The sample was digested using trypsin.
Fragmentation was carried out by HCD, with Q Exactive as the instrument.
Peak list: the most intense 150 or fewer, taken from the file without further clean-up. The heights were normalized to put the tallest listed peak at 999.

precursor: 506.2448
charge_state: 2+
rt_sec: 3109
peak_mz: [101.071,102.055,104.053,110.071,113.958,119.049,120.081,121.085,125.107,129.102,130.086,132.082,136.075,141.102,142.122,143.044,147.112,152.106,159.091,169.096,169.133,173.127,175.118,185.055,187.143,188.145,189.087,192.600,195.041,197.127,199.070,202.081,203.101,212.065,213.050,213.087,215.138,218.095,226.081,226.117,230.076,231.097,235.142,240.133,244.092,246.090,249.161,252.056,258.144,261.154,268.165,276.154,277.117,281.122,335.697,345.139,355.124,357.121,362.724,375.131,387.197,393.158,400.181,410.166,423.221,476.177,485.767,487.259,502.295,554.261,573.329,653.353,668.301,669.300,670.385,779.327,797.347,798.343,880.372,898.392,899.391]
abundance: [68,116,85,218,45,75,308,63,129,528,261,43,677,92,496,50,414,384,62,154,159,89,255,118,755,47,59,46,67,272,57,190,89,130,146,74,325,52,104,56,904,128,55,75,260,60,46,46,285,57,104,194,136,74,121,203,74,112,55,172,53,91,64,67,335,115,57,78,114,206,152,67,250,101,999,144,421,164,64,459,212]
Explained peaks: 147.112 y1 +K, 276.154 y2 +E, 423.221 y3 +F, 554.261 y4 +M, 668.301 y5 +N, 797.347 y6 +E, 898.392 y7 +T, 215.138 b2 +LT, 129.102 y1-H2O, 130.086 y1-NH3, 258.144 y2-H2O, 779.327 y6-H2O, 197.127 b2-H2O, 187.143 a2, 345.139 TEN internal, 357.121 ENM-H2O internal, 375.131 ENM internal, 393.158 NMF internal, 476.177 TENM internal, 102.055 E immonium, 104.053 M immonium, 120.081 F immonium, 121.085 F immonium isotope, 188.145 a2 isotope, 669.300 y5 isotope, 899.391 y7 isotope
Likeliest peptide: LTENMFEK (99%)
Calculated mass: 1010.4743 Da
Matched intensity: 44%